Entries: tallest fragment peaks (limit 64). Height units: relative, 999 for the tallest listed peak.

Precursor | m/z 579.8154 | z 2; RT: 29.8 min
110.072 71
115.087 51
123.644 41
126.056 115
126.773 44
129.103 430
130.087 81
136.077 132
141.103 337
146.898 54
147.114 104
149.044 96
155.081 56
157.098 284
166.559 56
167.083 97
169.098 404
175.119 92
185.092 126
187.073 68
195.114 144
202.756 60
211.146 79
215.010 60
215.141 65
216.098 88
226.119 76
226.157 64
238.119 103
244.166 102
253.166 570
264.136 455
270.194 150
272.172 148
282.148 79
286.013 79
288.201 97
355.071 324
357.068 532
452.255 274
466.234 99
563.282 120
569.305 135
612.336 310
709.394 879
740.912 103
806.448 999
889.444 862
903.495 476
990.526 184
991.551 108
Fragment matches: 129.103 y1-18, 130.087 y1-17, 141.103 a2, 147.114 y1, 157.098 internal PS-28, 167.083 internal PS-18, 169.098 b2, 185.092 internal PS, 195.114 internal PP, 226.157 y2-18, 238.119 b3-18, 244.166 y2, 264.136 internal PSP-18, 282.148 internal PSP, 452.255 y9^2, 466.234 internal PPAEA, 563.282 internal PPPAEA, 612.336 y6, 709.394 y7, 806.448 y8, 903.495 y9, 990.526 y10
Best candidate: APSPPPPAEAPK - 99%
Modifications: none
Monoisotopic mass: 1157.6081 Da
Error: +7.0 ppm
Cleavages seen: 7 of 11
Protein: EMILIN-2 (EMILIN2, Q9BXX0)
Species: Homo sapiens
Measured neutral mass: 1157.616 Da
Order not shown by the fragments: A1-P2, P7-A10

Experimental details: The sample derives from Homo sapiens. Proteolysis was carried out with trypsin. Spectra were acquired by HCD fragmentation.